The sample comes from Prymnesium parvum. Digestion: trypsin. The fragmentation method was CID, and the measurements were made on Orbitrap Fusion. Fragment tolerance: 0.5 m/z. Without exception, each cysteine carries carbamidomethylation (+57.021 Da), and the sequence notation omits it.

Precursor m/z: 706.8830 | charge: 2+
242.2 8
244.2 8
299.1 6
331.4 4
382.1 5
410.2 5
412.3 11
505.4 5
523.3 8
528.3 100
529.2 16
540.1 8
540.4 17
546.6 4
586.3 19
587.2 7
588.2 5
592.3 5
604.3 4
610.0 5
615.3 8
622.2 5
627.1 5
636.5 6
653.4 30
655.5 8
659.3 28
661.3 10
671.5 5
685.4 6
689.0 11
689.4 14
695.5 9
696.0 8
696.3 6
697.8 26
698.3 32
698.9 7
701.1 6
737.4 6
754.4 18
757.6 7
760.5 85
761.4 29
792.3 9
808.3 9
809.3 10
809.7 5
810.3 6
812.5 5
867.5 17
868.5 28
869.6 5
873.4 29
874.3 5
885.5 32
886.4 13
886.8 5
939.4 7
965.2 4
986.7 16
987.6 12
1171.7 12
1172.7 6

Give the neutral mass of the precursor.
Neutral mass: 1411.751 Da; formula: (m/z − 1.00728) × 2.

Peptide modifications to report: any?
No modification to report.

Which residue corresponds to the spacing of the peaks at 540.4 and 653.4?
For a gap of 113.0, the match is leucine or isoleucine (L/I), with residue mass 113.1.

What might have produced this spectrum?
LQNALITMPQQR
Est. probability: 99%

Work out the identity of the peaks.
242.2 -> b2+; 410.2 -> b4-NH3+; 523.3 -> b5-NH3+; 528.3 -> y4+; 529.2 -> y4+ 13C; 540.4 -> b5+; 586.3 -> y10++; 636.5 -> b6-NH3+; 653.4 -> b6+; 659.3 -> y5+; 698.3 -> parent-H2O++; 737.4 -> b7-NH3+; 754.4 -> b7+; 760.5 -> y6+; 761.4 -> y6+ 13C; 867.5 -> b8-H2O+; 868.5 -> b8-NH3+; 869.6 -> b8-NH3+ 13C; 873.4 -> y7+; 874.3 -> y7+ 13C; 885.5 -> b8+; 886.4 -> b8+ 13C; 986.7 -> y8+; 987.6 -> y8+ 13C; 1171.7 -> y10+; 1172.7 -> y10+ 13C

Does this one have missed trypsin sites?
The peptide contains none.

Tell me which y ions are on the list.
y4, y5, y6, y7, y8 and y10.

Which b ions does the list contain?
b2, b5, b6, b7 and b8.